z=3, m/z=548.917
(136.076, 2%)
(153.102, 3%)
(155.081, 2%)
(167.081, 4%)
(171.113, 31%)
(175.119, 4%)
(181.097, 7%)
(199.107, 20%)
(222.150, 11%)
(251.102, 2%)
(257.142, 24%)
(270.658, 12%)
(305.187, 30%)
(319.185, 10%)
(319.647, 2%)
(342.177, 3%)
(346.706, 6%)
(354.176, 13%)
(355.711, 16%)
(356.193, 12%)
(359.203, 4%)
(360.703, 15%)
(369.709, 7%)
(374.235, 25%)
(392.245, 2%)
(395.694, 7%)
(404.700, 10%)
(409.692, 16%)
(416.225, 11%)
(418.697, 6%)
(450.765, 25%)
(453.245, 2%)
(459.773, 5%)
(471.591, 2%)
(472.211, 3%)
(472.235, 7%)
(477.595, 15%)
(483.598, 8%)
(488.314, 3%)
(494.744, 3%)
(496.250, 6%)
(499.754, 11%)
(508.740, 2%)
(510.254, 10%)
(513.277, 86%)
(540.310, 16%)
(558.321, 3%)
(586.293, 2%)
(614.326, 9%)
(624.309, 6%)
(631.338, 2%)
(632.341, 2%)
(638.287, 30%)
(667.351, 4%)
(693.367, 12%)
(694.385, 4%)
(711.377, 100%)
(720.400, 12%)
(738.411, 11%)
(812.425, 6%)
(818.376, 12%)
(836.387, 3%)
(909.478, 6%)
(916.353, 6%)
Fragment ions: 175.119 [y1]; 359.203 [y3]; 416.225 [y4]; 513.277 [y5]; 257.142 [y5^2]; 614.326 [y6]; 711.377 [y7]; 356.193 [y7^2]; 812.425 [y8]; 909.478 [y9]; 472.211 [b1]; 342.177 [y3-17]; 496.250 [y5-17]; 693.367 [y7-18]; 638.287 [b3-98]; 836.387 [b5-98]; 916.353 [b5-18]; 155.081 [internal-PG]; 171.113 [internal-PT-28]; 181.097 [internal-PT-18]; 199.107 [internal-PT]
Assignment: (tmtpro)-S(ph)PS(ph)PTPTPGPSR, very strong
Modified residues: a TMTpro tag on the N-terminus, phosphorylation on S1 and phosphorylation on S3; Formula: C58[13C]7H108N16[15N]2O27P2; Calculated monoisotopic mass: 1643.7282 Da; Share of listed intensity explained: 51%; Bonds covered: 9 of 11; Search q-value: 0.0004; Source protein: Histone H3-like centromeric protein A (CENPA, P49450); Protein positions: 17-28; Taxon: Homo sapiens; Stretches of unproven order: P2-S3, P10-S11

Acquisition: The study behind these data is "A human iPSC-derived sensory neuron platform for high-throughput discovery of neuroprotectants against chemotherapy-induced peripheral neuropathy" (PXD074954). The sample material stems from Homo sapiens. The sample: run type: fraction series; extract: Fe-NTA phosphopeptide enrichment; fraction: 17. The peptides result from digestion with trypsin. MS instrument: Orbitrap Ascend | fragmentation: HCD.